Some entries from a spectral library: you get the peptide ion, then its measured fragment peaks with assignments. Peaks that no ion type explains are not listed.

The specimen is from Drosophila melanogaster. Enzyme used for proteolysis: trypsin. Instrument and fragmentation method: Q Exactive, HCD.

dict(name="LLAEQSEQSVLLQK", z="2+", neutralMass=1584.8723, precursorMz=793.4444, ions=[(101.0711,32,"Q immonium"),(129.1021,33,"y1-H2O+"),(130.0861,13,"y1-NH3+"),(147.1125,26,"y1+"),(173.0918,15,"internal AE-CO"),(185.1278,10,"internal LA"),(199.1801,100,"a2+"),(201.0865,30,"internal AE"),(227.1748,91,"b2+"),(240.0975,12,"internal EQ-H2O"),(242.1492,20,"internal LQ"),(257.1607,15,"y2-H2O+"),(258.1083,11,"internal EQ"),(258.1446,29,"y2-NH3+"),(275.1712,28,"y2+"),(298.2118,29,"b3+"),(329.1445,18,"internal AEQ"),(345.1392,10,"internal EQS"),(388.2544,37,"y3+"),(427.2540,10,"b4+"),(501.3383,43,"y4+"),(600.4074,11,"y5+"),(687.4386,23,"y6+"),(815.4986,13,"y7+"),(944.5410,14,"y8+"),(1031.5704,41,"y9+"),(1142.6044,13,"y10-NH3+"),(1159.6306,16,"y10+"),(1288.6733,11,"y11+"),(1359.7098,18,"y12+")])
Certainty: 99%

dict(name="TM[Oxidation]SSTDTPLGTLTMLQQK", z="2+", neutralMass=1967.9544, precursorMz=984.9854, ions=[(129.1022,30,"y1-H2O+"),(147.1125,20,"y1+"),(183.1491,49,"internal PL-CO"),(185.0919,19,"b2-CH4SO+"),(211.1440,41,"internal PL"),(217.0818,15,"internal TD"),(249.0900,70,"b2+"),(258.1436,15,"y2-NH3+"),(272.1237,16,"b3-CH4SO+"),(275.1703,16,"y2+"),(336.1221,30,"b3+"),(385.2175,18,"y3-H2O+"),(386.2025,25,"y3-NH3+"),(403.2289,17,"y3+"),(405.1424,18,"b4-H2O+"),(516.3131,30,"y4+"),(647.3544,24,"y5+"),(748.4027,24,"y6+"),(861.4890,14,"y7+"),(1019.5565,33,"y9+"),(1229.6906,100,"y11+"),(1330.7361,23,"y12+"),(1445.7761,15,"y13+")])
Certainty: 99%

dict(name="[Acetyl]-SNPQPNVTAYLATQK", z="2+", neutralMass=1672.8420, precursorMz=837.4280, ions=[(101.0712,56,"Q immonium"),(129.1022,53,"y1-H2O+"),(136.0755,48,"Y immonium"),(147.1126,36,"y1+"),(216.0968,54,"a2+"),(226.0840,26,"b2-H2O+"),(311.1706,26,"internal PNV"),(341.1456,21,"b3+"),(447.2582,21,"y4+"),(452.1751,20,"b4-NH3+"),(560.3406,18,"y5+"),(723.3997,19,"y6+"),(895.4887,24,"y8+"),(1205.6517,100,"y11+")])
Certainty: 99%

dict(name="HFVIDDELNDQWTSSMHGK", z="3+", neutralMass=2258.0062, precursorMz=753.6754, ions=[(101.0713,27,"Q immonium"),(102.0553,24,"E immonium"),(110.0715,100,"H immonium"),(120.0808,33,"F immonium"),(129.1022,36,"y1-H2O+"),(130.0860,12,"y1-NH3+"),(147.1126,18,"y1+"),(159.0915,82,"W immonium"),(186.1234,12,"y2-H2O+"),(195.0881,11,"internal HG"),(204.1341,27,"y2+"),(228.1340,11,"internal LN"),(230.0769,15,"internal ND"),(244.0921,9,"internal DQ"),(257.1394,35,"a2+"),(285.1340,69,"b2+"),(341.1924,50,"y3+"),(366.1920,28,"b3-H2O+"),(384.2017,31,"b3+"),(472.2360,10,"y4+"),(497.2881,22,"b4+"),(544.2131,11,"internal NDQW"),(559.2640,16,"y5+"),(612.3146,17,"b5+"),(646.2960,38,"y6+"),(727.3400,36,"b6+"),(729.3329,10,"y7-H2O+"),(747.3441,62,"y7+"),(828.3876,9,"a7+"),(856.3820,72,"b7+"),(933.4235,38,"y8+"),(969.4659,25,"b8+"),(1044.4561,15,"y9-NH3+"),(1176.5063,9,"y10+"),(1198.5349,9,"b10+")])
Certainty: 99%